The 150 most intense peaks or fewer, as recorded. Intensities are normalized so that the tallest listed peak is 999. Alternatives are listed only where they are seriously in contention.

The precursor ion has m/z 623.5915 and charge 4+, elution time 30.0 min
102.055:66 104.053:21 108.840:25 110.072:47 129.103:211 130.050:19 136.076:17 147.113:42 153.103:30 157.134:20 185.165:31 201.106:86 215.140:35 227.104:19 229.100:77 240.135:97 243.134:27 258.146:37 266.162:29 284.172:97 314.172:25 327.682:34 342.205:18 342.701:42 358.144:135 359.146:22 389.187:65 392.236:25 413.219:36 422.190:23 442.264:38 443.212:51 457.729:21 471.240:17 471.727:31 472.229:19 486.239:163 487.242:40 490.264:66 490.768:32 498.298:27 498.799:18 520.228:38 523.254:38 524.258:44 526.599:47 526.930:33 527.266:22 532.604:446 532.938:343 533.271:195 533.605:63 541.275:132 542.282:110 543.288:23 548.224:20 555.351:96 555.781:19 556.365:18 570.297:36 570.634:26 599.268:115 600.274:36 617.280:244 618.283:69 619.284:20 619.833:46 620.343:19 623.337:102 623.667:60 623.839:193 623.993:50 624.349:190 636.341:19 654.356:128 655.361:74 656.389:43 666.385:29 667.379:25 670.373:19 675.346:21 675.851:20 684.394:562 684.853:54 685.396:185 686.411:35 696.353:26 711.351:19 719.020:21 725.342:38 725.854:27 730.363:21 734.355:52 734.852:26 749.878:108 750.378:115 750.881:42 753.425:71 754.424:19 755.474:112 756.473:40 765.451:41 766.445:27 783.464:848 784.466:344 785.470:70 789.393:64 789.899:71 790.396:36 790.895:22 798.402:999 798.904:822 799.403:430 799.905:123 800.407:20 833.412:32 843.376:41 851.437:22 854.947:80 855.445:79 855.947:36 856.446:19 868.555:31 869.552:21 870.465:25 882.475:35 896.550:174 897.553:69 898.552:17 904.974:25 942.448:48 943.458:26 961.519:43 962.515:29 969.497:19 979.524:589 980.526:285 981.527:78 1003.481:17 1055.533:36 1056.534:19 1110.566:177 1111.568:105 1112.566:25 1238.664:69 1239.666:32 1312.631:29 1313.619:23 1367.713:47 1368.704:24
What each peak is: 147.113 y1 +K, 284.172 y2 +H, 413.219 y3 +E, 541.275 y4 +Q, 654.356 y5 +I, 327.682 y5²⁺, 753.425 y6 +V, 882.475 y7 +E, 979.524 y8 +P, 490.264 y8²⁺, 1110.566 y9 +M, 555.781 y9²⁺, 1238.664 y10 +K, 619.833 y10²⁺, 1367.713 y11 +E, 749.878 y12²⁺ +M, 798.402 y13²⁺ +P, 532.604 y13³⁺, 854.947 y14²⁺ +L, 570.297 y14³⁺, 442.264 b4, 555.351 b5 +L, 684.394 b6 +E, 342.701 b6²⁺, 783.464 b7 +V, 392.236 b7²⁺, 896.550 b8 +L, 129.103 y1-H2O, 266.162 y2-H2O, 636.341 y5-H2O, 961.519 y8-H2O, 675.346 y11-H2O²⁺, 789.393 y13-H2O²⁺, 789.899 y13-NH3²⁺, 666.385 b6-H2O, 765.451 b7-H2O, 766.445 b7-NH3, 755.474 a7, 868.555 a8, 201.106 int PM-CO, 215.140 int EL-CO, 227.104 int PE, 229.100 int PM, 240.135 int EK-H2O, 243.134 int EL, 258.146 int EK, 314.172 int IAE, 342.205 int LEV, 358.144 int PME, 389.187 int MEK, 443.212 int AELE, 486.239 int PMEK, 520.228 int MEKM, 617.280 int PMEKM, 102.055 imm. E, 104.053 imm. M, 110.072 imm. H, 359.146 int PME iso1, 487.242 int PMEK iso1, 490.768 y8²⁺ iso1, 532.938 y13³⁺ iso1, 533.271 y13³⁺ iso2, 533.605 y13³⁺ iso3, 570.634 y14³⁺ iso1, 618.283 int PMEKM iso1, 619.284 int PMEKM iso2, 655.361 y5 iso1, 675.851 y11-H2O²⁺ iso1, 685.396 b6 iso1, 750.378 y12²⁺ iso1, 750.881 y12²⁺ iso2, 754.424 y6 iso1, 756.473 a7 iso1, 784.466 b7 iso1, 785.470 b7 iso2, 790.396 y13-NH3²⁺ iso1, 790.895 y13-NH3²⁺ iso2, 798.904 y13²⁺ iso1, 799.403 y13²⁺ iso2, 799.905 y13²⁺ iso3, 855.445 y14²⁺ iso1, 855.947 y14²⁺ iso2, 856.446 y14²⁺ iso3, 869.552 a8 iso1, 897.553 b8 iso1, 898.552 b8 iso2, 962.515 y8-H2O iso1, 980.526 y8 iso1, 981.527 y8 iso2, 1111.568 y9 iso1, 1112.566 y9 iso2, 1239.666 y10 iso1, 1368.704 y11 iso1
Candidate: KIAELEVLPMEKMPEVIQEHK
Estimated confidence: 0.99
Next best: none
Calculated monoisotopic mass: 2490.3226 Da
Mass error: +5.7 ppm
Explained intensity: 83%
Cleavages seen: 17 of 20
Measured neutral mass: 2490.337 Da

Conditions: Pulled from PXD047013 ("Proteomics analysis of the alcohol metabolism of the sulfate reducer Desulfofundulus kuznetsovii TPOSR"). Origin (species): Desulfofundulus sp. TPOSR. Experimental condition: strain: TPOSR (DSM 110707); genome: GCF_011393055.1; material: cells; treatment: lactate (20 mM) as electron donor; time: mid-exponential phase. Digestion: trypsin. Acquired on Orbitrap Exploris 480 with HCD.